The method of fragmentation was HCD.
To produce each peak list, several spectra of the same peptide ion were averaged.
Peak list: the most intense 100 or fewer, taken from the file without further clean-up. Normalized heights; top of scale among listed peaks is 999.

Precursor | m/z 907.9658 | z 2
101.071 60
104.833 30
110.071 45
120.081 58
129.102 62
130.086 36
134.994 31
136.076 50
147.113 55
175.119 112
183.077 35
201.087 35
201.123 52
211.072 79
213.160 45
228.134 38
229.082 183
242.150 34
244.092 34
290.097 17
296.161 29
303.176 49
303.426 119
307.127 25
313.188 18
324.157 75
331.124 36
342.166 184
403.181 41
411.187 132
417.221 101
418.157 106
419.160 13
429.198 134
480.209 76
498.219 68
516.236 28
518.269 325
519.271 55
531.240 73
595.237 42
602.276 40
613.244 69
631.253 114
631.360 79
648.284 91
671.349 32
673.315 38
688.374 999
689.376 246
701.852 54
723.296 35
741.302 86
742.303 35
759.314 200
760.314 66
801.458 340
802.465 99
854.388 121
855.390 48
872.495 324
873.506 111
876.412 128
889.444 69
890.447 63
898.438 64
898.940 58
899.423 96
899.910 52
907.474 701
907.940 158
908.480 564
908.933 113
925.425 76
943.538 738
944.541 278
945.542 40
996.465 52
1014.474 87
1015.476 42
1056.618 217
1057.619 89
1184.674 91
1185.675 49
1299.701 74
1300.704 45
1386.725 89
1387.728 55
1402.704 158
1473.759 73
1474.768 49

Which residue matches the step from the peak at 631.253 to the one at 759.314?
The match is glutamine (Q): gap 128.061, residue mass 128.059.

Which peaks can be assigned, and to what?
y1: 175.119
y2: 303.176
y3: 417.221
y4: 518.269
y6: 688.374
y7: 801.458
y8: 872.495
y9: 943.538
y10: 1056.618
y11: 1184.674
y12: 1299.701
y13: 1386.725
y14: 1473.759
b2: 229.082
b3: 342.166
b4: 429.198
b6: 631.253
b7: 759.314
b10: 1014.474
y6-NH3: 671.349
b2-H2O: 211.072
b3-H2O: 324.157
b4-H2O: 411.187
b5-H2O: 498.219
b6-H2O: 613.244
b7-H2O: 741.302
b8-H2O: 854.388
b9-H2O: 925.425
b10-H2O: 996.465
a2: 201.087
int IS: 201.123
int QI: 242.150
int DQ: 244.092
int SSD: 290.097
int QIA: 313.188
int SDQ: 331.124
int DISS: 403.181
int SSDQ: 418.157
Q immonium: 101.071
int SSDQ 13C: 419.160
y4 13C: 519.271
y6 13C: 689.376
b7-H2O 13C: 742.303
b7 13C: 760.314
y7 13C: 802.465
b8-H2O 13C: 855.390
y8 13C: 873.506
y9 13C: 944.541
y9 13C2: 945.542
b10 13C: 1015.476
y10 13C: 1057.619
y11 13C: 1185.675
y12 13C: 1300.704
y13 13C: 1387.728
y14 13C: 1474.768

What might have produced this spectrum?
1) (+42.01)-ADISSDQIAAIGITNQR, 99%

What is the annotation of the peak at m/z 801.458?
The signal at m/z 801.458 is annotated y7: the last 7 residues (IGITNQR), charge 1+.